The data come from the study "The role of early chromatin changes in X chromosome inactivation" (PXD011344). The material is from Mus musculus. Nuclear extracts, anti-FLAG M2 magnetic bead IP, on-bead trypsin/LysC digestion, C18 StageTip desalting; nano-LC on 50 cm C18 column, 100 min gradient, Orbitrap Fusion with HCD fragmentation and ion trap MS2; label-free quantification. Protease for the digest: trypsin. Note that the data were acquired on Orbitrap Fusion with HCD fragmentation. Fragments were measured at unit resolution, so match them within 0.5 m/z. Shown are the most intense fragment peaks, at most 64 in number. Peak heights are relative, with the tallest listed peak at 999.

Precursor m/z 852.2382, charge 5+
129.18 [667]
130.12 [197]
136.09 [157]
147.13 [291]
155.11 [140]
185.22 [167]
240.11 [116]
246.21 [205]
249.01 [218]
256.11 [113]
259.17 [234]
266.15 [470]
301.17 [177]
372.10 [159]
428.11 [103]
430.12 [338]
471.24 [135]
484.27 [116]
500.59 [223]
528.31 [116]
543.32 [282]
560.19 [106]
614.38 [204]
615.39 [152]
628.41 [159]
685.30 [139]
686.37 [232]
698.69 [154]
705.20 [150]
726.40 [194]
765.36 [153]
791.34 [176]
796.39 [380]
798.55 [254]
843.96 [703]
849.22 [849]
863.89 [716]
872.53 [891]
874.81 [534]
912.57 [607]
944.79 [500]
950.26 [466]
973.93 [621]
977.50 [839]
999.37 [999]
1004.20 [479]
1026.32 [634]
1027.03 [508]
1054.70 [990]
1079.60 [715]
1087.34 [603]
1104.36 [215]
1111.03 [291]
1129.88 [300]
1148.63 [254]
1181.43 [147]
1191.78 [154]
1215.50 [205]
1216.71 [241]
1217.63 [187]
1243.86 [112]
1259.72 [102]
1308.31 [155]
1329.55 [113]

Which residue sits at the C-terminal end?
Lysine, written K.

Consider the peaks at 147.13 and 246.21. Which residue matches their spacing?
A difference of 99.08 is observed; it matches valine (V), residue mass 99.07.

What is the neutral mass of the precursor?
4256.155 Da, from (m/z − 1.00728) × 5.

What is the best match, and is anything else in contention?
* HQAFMAELASNKEWLDKIEKEGMQLISEKPETEAVVK - 99%

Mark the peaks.
y(1)-H2O 129.18; y(1) 147.13; y(2) 246.21; b(2) 266.15; b(4) 484.27; y(5)-NH3 528.31; y(6)-H2O 628.41; b(6) 686.37; b(18) 3+ 705.20; y(21) 3+ 796.39; y(8) 872.53; y(17) 2+ 944.79; b(9) 999.37; y(20) 2+ 1129.88; y(30) 3+ 1148.63; y(11) 1216.71; y(11) M+1 1217.63

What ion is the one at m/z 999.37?
You are looking at b(9) at m/z 999.37, which corresponds to the first 9 residues (HQAFMAELA), charge 1+.

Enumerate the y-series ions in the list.
y1, y2, y8, y11, y17, y20, y21 and y30.

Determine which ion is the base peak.
m/z 999.37 is due to b(9), that is, the first 9 residues (HQAFMAELA), charge 1+.

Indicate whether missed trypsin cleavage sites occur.
3 skipped, after K12, K17 and K20.